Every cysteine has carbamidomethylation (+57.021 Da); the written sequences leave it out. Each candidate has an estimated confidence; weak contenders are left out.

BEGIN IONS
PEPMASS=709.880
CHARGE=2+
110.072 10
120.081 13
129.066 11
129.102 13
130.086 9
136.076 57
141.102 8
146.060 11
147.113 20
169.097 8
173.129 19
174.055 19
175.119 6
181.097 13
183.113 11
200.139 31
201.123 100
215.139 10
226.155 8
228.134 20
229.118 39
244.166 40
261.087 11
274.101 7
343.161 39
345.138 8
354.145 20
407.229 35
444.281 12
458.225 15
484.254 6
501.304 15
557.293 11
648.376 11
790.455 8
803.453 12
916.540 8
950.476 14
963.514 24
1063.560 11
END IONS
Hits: {"DINISDAALVYPK": 0.99}
PTMs: none; Calculated mass: 1417.7453 Da; Share of listed intensity explained: 61%; Bond coverage: 6 of 12; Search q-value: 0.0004; Organism: Spodoptera frugiperda
Peak assignments: 147.11 -> y1, 244.17 -> y2, 407.23 -> y3, 963.51 -> y9, 229.12 -> b2, 343.16 -> b3, 129.10 -> y1-H2O, 130.09 -> y1-NH3, 226.16 -> y2-H2O, 201.12 -> a2, 200.14 -> internal-IN-CO, 228.13 -> internal-IN, 274.10 -> internal-SDA, 345.14 -> internal-SDAA, 136.08 -> imm Y

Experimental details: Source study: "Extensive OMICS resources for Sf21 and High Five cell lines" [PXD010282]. Species listed for the study: Spodoptera frugiperda and Trichoplusia ni. Conditions of this sample: strain: Sf21; material: cells; extract: tryptic peptides, high pH reversed-phase prefractionated; method: MaxQuant Andromeda peak list, HCD FTMS. The proteins had been digested by trypsin. Charge deconvolution was applied to those fragments whose charge was readable.